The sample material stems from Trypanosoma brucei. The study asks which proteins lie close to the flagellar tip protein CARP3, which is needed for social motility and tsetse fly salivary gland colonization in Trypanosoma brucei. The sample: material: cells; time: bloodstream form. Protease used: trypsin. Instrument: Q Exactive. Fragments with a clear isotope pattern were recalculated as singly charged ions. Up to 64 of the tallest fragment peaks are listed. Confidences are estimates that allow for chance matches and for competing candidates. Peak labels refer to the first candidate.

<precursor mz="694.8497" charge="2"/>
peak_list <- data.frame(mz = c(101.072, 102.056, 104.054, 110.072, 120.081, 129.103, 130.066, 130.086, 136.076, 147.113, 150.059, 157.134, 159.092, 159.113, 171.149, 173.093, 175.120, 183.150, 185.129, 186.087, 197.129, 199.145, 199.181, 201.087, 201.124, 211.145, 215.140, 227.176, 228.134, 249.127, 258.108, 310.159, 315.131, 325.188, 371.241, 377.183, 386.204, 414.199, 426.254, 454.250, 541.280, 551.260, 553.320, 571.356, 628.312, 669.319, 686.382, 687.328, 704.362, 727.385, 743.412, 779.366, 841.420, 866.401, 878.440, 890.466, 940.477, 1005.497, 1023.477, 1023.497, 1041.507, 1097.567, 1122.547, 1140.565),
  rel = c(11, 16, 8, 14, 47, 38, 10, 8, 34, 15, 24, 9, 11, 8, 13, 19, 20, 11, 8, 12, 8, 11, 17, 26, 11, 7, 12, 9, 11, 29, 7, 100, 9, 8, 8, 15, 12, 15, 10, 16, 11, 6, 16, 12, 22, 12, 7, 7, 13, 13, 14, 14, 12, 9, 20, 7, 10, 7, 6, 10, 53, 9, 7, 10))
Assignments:
- E immonium, 102.056
- M immonium, 104.054
- y1, 150.059
- a2, 173.093
- b2, 201.087
- y2, 249.127
- b3, 258.108
- b4, 315.131
- a5, 386.204
- b5, 414.199
- internal-SVK[+226.0776], 541.280
- internal-VK[+226.0776]V, 553.320
- internal-SSVK[+226.0776], 628.312
- b8-18, 669.319
- b8, 687.328
- b9-18, 1023.497
- b9, 1041.507
- b10, 1140.565
Matches:
1) AEGGVSSVK[+226.0776]VVM (90%)
Elemental formula: C59H101N15O19S2
Calculated monoisotopic mass: 1387.6840 Da
Mass error: +0.6 ppm
Explained intensity: 31%
Bonds covered: 8 of 11
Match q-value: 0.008
Residues the ladder does not order: A1-E2, S6-V8